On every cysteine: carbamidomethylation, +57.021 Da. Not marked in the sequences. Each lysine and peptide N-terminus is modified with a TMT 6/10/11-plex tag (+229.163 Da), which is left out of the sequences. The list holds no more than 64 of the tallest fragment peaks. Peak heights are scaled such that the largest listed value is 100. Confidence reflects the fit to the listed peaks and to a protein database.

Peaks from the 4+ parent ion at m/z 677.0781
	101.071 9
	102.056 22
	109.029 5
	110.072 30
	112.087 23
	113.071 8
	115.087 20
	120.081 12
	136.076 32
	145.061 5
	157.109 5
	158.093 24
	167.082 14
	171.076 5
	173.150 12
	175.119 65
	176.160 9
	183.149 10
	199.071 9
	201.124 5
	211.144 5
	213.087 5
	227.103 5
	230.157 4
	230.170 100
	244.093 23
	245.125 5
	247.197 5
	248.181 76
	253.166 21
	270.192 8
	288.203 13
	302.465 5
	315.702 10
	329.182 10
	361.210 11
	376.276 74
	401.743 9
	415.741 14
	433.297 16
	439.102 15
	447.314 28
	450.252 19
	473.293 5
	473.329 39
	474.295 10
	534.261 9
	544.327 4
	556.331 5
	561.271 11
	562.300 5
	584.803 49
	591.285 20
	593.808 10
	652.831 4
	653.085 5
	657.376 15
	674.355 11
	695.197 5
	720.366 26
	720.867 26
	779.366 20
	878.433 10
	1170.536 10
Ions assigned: y1 = 175.119 | y6 = 534.261 | y7 = 591.285 | y9 = 779.366 | y10 = 878.433 | y12 = 1170.536 | y14++ = 720.366 | b1 = 361.210 | b2 = 474.295 | b3++ = 315.702 | b5++ = 415.741 | y1-H2O = 157.109 | y1-NH3 = 158.093 | y2-NH3 = 245.125 | b6-H3PO4++ = 450.252 | b9-H3PO4++ = 584.803 | internal LRYE = 562.300 | imm(E) = 102.056 | imm(R-NH3) = 112.087 | imm(Y) = 136.076 | intact tag = 230.170 | y14++ 13C = 720.867
Call: MIRAES(ph)GPDLRYEVTSGGGGTSR, probability 0.99
Chemical formula: C106[13C]4H183N33[15N]O41PS
Precursor error: -0.4 ppm
Matched intensity: 47%
Cleavages seen: 11 of 22
Protein: Desmoplakin (DSP, P15924)
Position in protein: 17-39
Taxon: Homo sapiens
Order taken from the database: A4-E5, S6-D9, L10-R11, Y12-E13, T15-S16, G18-S22

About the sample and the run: Derived from Homo sapiens. Conditions of this sample: strain: MCF-7; material: cells; mixed conditions: estrogen; estrogen plus rapamycin. Instrument for these spectra: Q Exactive.